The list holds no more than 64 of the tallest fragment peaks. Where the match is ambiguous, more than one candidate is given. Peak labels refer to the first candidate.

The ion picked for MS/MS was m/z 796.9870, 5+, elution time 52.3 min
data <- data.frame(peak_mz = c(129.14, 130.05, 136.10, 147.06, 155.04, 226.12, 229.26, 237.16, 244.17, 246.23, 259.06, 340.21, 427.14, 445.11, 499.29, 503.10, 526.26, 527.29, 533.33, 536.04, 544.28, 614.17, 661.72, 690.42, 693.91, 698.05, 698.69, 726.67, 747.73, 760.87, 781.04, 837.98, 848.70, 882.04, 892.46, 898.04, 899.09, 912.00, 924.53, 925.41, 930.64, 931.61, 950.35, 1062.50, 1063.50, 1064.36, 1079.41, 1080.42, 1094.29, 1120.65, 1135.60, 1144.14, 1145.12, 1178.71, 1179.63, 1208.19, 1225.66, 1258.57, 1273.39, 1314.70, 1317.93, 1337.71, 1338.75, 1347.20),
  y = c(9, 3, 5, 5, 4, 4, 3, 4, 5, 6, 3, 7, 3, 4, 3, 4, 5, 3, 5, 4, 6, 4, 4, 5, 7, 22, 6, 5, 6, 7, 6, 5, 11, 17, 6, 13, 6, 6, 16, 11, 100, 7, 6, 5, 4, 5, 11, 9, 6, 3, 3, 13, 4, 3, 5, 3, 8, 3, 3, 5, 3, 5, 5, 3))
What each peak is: y1 (147.06) | y2 (246.23) | y10 (1120.65) | y15++ (837.98) | y20++ (1144.14) | y21++ (1225.66) | y25+++ (930.64) | b3 (259.06) | b5 (445.11) | b6 (544.28) | b9 (950.35) | b10 (1079.41) | b24+++ (882.04) | y1-H2O (129.14) | y25-H2O+++ (924.53) | b5-H2O (427.14) | b6-H2O (526.26) | imm Y (136.10)
Rank 1: SGNADVYENEIPGGQYTNLHFQAHSMGLGN(+0.98)KFKEVK, probability 55%; SGNADVYENEIPGGQYTNLHFQAHSMGLGNKFKEVK as its M+1 isotope, probability 15%; SGNADVYENEIPGGQYTNLHFQ(+0.98)AHSMGLGNKFKEVK, probability 10%

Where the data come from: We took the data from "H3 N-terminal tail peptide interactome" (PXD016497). The specimen is from Xenopus laevis. Conditions of this sample: material: egg extract; extract: biotinylated H3.3 N-terminal tail peptide pull-down, streptavidin beads. enzyme=trypsin. Note that the data were acquired on Orbitrap Fusion with HCD fragmentation. The fragment scans are low resolution (about ±0.5 m/z).